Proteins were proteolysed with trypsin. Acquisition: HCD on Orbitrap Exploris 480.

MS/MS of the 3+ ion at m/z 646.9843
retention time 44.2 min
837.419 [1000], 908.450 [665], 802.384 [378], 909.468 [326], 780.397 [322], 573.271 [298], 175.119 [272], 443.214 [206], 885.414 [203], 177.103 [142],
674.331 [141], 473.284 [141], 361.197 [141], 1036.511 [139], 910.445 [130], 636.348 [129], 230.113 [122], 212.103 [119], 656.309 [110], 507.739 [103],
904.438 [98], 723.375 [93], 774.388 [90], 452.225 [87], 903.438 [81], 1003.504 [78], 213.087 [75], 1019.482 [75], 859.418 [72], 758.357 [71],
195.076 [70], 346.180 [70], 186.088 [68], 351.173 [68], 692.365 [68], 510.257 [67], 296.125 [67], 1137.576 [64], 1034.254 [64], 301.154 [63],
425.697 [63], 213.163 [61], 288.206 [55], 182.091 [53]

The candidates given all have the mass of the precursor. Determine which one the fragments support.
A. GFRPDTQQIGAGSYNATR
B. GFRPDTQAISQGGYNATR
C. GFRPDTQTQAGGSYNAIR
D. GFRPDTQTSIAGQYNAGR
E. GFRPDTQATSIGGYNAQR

Option C: GFRPDTQTQAGGSYNAIR.

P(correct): 99%
Marked peaks: y1+ 175.12; a2+ 177.10; internal-NA 186.09; internal-TQ-H2O 212.10; internal-PD 213.09; internal-TQ 230.11; y2+ 288.21; b3+ 361.20; b8-H2O++ 443.21; b8++ 452.23; y4+ 473.28; b9-NH3++ 507.74; y10-NH3++ 510.26; b5+ 573.27; y5+ 636.35; b6-H2O+ 656.31; b6+ 674.33; y6+ 723.38; a7+ 774.39; y7+ 780.40; b7+ 802.38; y8+ 837.42; y16-NH3++ 859.42; b8-H2O+ 885.41; b8+ 903.44; y9+ 908.45; y10-NH3+ 1019.48; y10+ 1036.51; y11+ 1137.58